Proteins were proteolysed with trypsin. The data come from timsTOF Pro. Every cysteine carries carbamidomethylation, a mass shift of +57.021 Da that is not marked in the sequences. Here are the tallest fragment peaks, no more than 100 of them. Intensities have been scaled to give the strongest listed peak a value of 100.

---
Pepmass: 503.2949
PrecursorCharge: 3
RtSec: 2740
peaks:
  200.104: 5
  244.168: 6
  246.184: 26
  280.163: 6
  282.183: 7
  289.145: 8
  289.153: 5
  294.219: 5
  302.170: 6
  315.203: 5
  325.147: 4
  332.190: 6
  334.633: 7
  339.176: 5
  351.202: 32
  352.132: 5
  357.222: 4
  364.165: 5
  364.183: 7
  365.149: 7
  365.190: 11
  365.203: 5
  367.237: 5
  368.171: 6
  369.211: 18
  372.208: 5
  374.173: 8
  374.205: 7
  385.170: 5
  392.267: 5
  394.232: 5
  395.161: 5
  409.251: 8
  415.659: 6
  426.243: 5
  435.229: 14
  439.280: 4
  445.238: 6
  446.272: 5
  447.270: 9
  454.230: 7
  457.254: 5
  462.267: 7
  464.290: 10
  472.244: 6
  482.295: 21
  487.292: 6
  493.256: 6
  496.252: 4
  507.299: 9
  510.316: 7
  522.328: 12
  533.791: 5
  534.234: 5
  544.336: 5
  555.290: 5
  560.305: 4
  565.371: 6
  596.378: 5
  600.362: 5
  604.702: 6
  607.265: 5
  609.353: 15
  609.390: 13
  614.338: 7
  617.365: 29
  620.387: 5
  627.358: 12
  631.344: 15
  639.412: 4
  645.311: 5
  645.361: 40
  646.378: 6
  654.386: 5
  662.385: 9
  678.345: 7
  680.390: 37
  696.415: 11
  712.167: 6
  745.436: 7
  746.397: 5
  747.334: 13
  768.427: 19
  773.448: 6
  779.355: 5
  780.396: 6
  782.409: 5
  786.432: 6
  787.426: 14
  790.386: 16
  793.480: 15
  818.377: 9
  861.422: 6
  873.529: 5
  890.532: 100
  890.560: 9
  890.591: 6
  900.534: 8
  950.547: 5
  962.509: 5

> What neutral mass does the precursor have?
Taking the proton mass 1.00728 off the m/z and then multiplying by 3 gives 1506.863 Da.

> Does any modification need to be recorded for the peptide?
None to report.

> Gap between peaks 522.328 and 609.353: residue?
The interval measures 87.025 and matches serine (S), residue mass 87.032.

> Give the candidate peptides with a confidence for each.
- SLTTSKPLASIYVK | 0.99

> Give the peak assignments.
246.18 y2 | 409.25 y3 | 522.33 y4 | 609.35 y5 | 680.39 y6 | 793.48 y7 | 890.53 y8 | 654.39 y12²⁺ | 302.17 b3 | 662.39 y6-H2O | 332.19 y6-NH3²⁺ | 544.34 y10-H2O²⁺ | 472.24 b5-H2O | 282.18 internal PLA | 364.18 internal SIY | 369.21 internal PLAS | 482.30 internal PLASI | 645.36 internal PLASIY

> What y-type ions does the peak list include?
y2, y3, y4, y5, y6, y7, y8 and y12.

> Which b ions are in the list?
b3.

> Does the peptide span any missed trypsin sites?
Count: 0.